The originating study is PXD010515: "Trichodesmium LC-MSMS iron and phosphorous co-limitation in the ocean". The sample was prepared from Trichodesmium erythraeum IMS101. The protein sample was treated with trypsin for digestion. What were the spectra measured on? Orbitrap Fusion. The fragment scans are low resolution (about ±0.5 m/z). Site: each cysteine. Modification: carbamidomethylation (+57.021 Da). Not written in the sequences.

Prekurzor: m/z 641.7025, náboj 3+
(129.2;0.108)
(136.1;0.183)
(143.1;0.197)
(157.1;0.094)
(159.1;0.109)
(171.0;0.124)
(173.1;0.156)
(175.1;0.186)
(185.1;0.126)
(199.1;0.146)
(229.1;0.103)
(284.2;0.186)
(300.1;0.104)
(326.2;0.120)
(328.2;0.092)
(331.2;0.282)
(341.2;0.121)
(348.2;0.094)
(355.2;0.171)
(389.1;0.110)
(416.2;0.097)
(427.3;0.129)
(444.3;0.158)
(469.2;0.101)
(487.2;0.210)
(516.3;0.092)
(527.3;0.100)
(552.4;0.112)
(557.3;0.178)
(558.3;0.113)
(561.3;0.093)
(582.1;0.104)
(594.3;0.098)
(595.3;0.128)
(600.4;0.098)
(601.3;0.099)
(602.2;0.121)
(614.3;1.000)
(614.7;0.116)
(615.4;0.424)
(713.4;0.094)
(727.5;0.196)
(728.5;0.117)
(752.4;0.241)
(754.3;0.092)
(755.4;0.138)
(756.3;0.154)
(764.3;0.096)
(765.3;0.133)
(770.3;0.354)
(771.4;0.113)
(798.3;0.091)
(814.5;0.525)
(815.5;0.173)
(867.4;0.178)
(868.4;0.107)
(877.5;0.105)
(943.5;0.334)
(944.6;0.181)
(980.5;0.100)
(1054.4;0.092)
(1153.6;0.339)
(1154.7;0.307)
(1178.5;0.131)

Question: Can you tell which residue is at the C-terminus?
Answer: Arginine, symbol R.

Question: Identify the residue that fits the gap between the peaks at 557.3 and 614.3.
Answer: The match is glycine (G): gap 57.0, residue mass 57.0.

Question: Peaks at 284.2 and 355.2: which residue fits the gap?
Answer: They sit 71.0 apart, and that matches alanine (A) (residue mass 71.0).

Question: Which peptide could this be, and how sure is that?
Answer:
- GLLAGDKDPIESIGLIGVR [confident]

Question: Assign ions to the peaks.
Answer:
143.1	a2
157.1	y1-H2O
171.0	b2
175.1	y1
284.2	b3
328.2	b7^2
331.2	y3
355.2	b4
427.3	y4-NH3
444.3	y4
527.3	b6
557.3	y5
614.3	y6
727.5	y7
728.5	y7 iso1
756.3	y14^2
770.3	b8
771.4	b8 iso1
814.5	y8
815.5	y8 iso1
867.4	b9
868.4	b9 iso1
943.5	y9
944.6	y9 iso1
980.5	b10
1153.6	y11
1154.7	y11 iso1

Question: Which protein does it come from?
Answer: Phycobilisome protein (Tery_4799, Q10VH4), residues 66 to 84.

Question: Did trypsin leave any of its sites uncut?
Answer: Missed cleavages: 1; C-terminal to K7.